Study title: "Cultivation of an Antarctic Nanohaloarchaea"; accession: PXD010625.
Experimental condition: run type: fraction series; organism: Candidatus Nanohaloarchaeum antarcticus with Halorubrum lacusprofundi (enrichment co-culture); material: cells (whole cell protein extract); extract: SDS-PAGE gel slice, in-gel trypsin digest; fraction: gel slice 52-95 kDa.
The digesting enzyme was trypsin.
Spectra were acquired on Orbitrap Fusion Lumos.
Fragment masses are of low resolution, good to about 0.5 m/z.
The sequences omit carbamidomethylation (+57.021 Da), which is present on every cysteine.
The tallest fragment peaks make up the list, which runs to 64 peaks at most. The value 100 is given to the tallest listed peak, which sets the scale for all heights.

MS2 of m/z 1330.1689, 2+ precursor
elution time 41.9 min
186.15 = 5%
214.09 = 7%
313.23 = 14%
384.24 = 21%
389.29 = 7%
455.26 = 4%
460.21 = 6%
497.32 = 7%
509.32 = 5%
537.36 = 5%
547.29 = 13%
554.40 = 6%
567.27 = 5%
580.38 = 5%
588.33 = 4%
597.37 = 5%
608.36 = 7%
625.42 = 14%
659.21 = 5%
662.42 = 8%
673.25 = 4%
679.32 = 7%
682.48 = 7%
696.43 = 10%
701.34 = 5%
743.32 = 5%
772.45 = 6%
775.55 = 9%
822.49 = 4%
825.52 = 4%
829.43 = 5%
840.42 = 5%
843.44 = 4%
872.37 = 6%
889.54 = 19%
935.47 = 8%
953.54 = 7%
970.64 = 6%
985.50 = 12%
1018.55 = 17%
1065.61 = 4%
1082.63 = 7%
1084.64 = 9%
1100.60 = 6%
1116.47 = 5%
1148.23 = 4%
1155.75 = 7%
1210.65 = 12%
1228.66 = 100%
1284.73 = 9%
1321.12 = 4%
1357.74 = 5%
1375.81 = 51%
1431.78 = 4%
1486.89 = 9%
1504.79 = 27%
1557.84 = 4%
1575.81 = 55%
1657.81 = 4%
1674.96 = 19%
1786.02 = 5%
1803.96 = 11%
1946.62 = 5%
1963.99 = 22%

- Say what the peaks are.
  a2 (186.15); b2 (214.09); b3 (313.23); b4 (384.24); y3 (389.29); y4 (460.21); b5 (497.32); b6-NH3 (537.36); y5 (547.29); b6 (554.40); a7 (597.37); b7-NH3 (608.36); b7 (625.42); y6 (662.42); b8 (696.43); y7 (775.55); y8 (889.54); b10 (985.50); y9 (1018.55); b11 (1084.64); b12 (1155.75); y11-H2O (1210.65); y11 (1228.66); b13 (1284.73); prec-H2O^2 (1321.12); y12-H2O (1357.74); y12 (1375.81); b14 (1431.78); y13-H2O (1486.89); y13 (1504.79); y14-H2O (1557.84); y14 (1575.81); y15-NH3 (1657.81); y15 (1674.96); y16-H2O (1786.02); y16 (1803.96); y17 (1963.99)

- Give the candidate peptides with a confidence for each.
  NVVALGAACEVAEFPIENLDSALEK (99%)

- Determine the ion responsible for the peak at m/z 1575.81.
  Ion y14 is the peak at m/z 1575.81: the last 14 residues (AEFPIENLDSALEK), charge 1+.

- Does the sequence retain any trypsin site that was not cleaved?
  No site was missed.

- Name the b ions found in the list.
  b2, b3, b4, b5, b6, b7, b8, b10, b11, b12, b13 and b14.